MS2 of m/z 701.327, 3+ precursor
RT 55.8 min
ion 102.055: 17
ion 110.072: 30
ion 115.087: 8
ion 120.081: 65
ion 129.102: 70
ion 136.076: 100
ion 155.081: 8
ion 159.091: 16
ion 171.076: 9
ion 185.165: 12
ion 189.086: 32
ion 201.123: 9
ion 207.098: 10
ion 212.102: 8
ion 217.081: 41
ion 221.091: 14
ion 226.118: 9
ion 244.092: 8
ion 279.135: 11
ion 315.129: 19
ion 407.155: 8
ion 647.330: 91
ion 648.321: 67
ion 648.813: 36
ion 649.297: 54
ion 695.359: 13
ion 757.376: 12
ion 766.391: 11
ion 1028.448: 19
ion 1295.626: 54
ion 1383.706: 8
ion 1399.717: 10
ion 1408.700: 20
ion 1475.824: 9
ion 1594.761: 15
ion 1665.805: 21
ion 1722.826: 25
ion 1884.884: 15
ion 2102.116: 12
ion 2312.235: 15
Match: SEYGADAIPGIHEDPPRMF
How sure: 0.90
Next best: n/a
Modifications: none | Intensity explained: 70% | Cleavages seen: 8 of 18 | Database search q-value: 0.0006 | Species: Mus musculus | Observed mass: 2100.959 Da
Assignments:
imm. E	102.055
imm. H	110.072
imm. F	120.081
imm. Y	136.076
PG internal	155.081
a2	189.086
b2	217.081
YG internal	221.091
GAD internal	244.092
GADA internal	315.129
YGAD internal	407.155
y5	647.330
y11(2+)	648.321
PGIHED internal	649.297
y8	1028.448
y11	1295.626
y12	1408.700
y14	1594.761
y15	1665.805
y16	1722.826

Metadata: Sample species: Mus musculus. No protease digestion was performed before the peptides were measured. MS/MS acquired on Q Exactive.